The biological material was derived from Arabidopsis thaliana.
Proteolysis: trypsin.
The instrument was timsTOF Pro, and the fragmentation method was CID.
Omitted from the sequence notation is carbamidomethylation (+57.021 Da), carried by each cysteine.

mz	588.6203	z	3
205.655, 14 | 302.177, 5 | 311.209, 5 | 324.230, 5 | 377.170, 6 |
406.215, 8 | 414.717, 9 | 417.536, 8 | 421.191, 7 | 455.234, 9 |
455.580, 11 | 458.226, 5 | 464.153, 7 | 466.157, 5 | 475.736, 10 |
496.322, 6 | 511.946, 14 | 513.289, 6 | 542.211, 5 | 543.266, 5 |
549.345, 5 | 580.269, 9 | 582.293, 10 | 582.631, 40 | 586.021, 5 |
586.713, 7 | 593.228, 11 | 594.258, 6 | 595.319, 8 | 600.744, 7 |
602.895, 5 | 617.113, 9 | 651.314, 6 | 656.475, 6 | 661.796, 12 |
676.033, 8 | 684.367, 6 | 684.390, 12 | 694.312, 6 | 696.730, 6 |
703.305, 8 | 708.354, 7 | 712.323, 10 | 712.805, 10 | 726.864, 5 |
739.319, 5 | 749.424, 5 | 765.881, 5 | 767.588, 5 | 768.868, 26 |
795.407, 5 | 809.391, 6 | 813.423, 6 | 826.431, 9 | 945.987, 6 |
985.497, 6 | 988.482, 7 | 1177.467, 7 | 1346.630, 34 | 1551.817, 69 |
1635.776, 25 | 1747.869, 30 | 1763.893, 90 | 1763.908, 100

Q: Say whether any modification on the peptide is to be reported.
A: Modifications to report: none.

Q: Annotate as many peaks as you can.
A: 1763.893 = parent, 582.631 = parent-H2O³⁺, 1346.630 = b11, 768.868 = y13²⁺, 1635.776 = y14, 661.796 = y11²⁺, 712.323 = y12²⁺, 703.305 = y12-H2O²⁺, 464.153 = int TCSD, 809.391 = b14²⁺, 684.367 = y6, 813.423 = y7, 765.881 = b13²⁺, 324.230 = b3-NH3, 795.407 = y7-H2O

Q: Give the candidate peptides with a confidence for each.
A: KVLTCSDFEHEIASK 90%

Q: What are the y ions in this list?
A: y6, y7, y11, y12, y13 and y14.

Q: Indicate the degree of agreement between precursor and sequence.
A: The theoretical value, m/z 588.6259, yields a relative error of -9.6 ppm.

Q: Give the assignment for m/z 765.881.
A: Ion b13²⁺ is the peak at m/z 765.881: the first 13 residues (KVLTCSDFEHEIA), charge 2+.